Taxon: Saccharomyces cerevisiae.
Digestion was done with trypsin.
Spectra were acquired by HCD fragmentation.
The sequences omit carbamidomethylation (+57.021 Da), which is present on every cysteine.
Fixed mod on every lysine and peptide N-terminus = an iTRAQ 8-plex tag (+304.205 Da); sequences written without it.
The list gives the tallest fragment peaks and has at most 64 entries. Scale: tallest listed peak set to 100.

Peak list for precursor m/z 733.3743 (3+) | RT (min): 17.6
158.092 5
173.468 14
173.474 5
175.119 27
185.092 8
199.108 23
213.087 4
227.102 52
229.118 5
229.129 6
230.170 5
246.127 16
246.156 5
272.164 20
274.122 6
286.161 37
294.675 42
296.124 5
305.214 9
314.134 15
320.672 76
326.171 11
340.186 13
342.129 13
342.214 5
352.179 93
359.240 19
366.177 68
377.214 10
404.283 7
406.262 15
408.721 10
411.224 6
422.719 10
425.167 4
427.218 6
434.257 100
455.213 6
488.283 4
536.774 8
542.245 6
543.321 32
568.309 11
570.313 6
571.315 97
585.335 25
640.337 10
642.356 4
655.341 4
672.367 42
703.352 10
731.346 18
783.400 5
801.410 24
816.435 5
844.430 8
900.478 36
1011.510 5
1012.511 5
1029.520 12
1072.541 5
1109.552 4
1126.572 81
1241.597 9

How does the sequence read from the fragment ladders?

For the precursor at m/z 733.3743 in charge state 3+, the neutral mass is 2197.101 Da.

y ions read from the C-terminal end; the starting point is water plus a proton (19.018):
y1 175.119: +156.101 = R
y2 246.156: +71.037 = A
y3 359.240: +113.084 = L/I
y4 488.283: +129.043 = E
y5 585.335: +97.052 = P
y6 672.367: +87.032 = S
y7 801.410: +129.043 = E
y8 900.478: +99.068 = V
y9 1029.520: +129.042 = E
y10 1126.572: +97.052 = P
y11 1241.597: +115.025 = D
Going from the last y ion to the whole peptide (MH+): 956.51 = a gap (residues unknown)

b ladder (N-terminus first), start = proton (1.007):
b1 434.257: +433.250 = E with the terminal +304.21
b2 571.315: +137.058 = H
b3 731.346: +160.031 = C(+57.02)
b4 844.430: +113.084 = L/I
b6 1072.541: +228.111 = a gap that could be D + L/I, or E + V, or M + P

From b 844.430, y 1241.597 and the neutral mass: 113.09 = L/I

Match = EHCLIDPEVESPELAR, mass (calc.) = 2197.099 Da. Note that the steps do not separate L from I.

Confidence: almost certain
Matched peaks: 175.119 -> y1; 246.156 -> y2; 359.240 -> y3; 488.283 -> y4; 585.335 -> y5; 672.367 -> y6; 801.410 -> y7; 900.478 -> y8; 1029.520 -> y9; 1126.572 -> y10; 1241.597 -> y11; 434.257 -> b1; 571.315 -> b2; 286.161 -> b2++; 731.346 -> b3; 366.177 -> b3++; 844.430 -> b4; 422.719 -> b4++; 1072.541 -> b6; 536.774 -> b6++; 1012.511 -> b15++; 158.092 -> y1-NH3; 229.129 -> y2-NH3; 342.214 -> y3-NH3; 568.309 -> y5-NH3; 655.341 -> y6-NH3; 783.400 -> y7-H2O; 1011.510 -> y9-H2O; 1109.552 -> y10-NH3; 406.262 -> a1; 543.321 -> a2; 703.352 -> a3; 816.435 -> a4; 185.092 -> int(SP); 199.108 -> int(PE-CO); 213.087 -> int(DP); 227.102 -> int(PE); 229.118 -> int(ID); 246.127 -> int(CL-CO); 274.122 -> int(CL); 296.124 -> int(ESP-H2O); 314.134 -> int(ESP); 326.171 -> int(IDP); 340.186 -> int(PEL); 342.129 -> int(DPE); 411.224 -> int(PELA); 427.218 -> int(SPEL); 455.213 -> int(IDPE); 542.245 -> int(PEVES); 305.214 -> whole tag